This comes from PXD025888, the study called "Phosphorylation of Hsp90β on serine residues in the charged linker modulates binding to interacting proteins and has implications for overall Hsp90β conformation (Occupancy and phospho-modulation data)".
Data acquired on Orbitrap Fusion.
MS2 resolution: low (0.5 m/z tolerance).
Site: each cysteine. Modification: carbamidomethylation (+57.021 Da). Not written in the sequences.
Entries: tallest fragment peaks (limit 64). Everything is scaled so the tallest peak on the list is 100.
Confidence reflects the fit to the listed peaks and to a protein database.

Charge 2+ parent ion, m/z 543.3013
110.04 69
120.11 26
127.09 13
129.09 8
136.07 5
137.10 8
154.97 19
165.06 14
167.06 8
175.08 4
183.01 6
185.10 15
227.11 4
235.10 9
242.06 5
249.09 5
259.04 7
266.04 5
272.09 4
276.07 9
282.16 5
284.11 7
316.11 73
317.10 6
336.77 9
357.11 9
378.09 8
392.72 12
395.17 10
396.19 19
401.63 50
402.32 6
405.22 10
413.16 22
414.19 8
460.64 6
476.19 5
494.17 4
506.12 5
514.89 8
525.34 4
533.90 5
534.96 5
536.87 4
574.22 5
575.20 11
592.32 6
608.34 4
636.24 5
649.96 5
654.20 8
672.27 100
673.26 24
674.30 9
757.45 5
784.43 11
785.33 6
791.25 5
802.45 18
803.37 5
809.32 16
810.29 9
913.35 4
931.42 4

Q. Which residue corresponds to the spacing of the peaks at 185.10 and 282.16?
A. Gap: 97.06 | Match: proline (P) | Residue mass: 97.05

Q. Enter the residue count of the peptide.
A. Number of residues: 10.

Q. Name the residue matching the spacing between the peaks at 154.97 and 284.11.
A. It works out to 129.14, which fits glutamate (E) (residue mass 129.04).

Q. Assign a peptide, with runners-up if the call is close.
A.
#1 GPEPLGSR[Label:13C(6)15N(4)]PR[Label:13C(6)15N(4)] (prob. 99%)

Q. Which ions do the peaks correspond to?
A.
m/z 127.09: a2
m/z 137.10: b2-H2O
m/z 154.97: b2
m/z 167.06: y1-H2O
m/z 185.10: y1
m/z 266.04: b3-H2O
m/z 282.16: y2
m/z 284.11: b3
m/z 401.63: y7^2
m/z 476.19: b5-H2O
m/z 494.17: b5
m/z 514.89: y9^2
m/z 574.22: y5-H2O
m/z 575.20: y5-NH3
m/z 592.32: y5
m/z 784.43: y7-H2O
m/z 802.45: y7
m/z 803.37: y7 M+1
m/z 931.42: y8

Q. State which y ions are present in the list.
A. y1, y2, y5, y7, y8 and y9.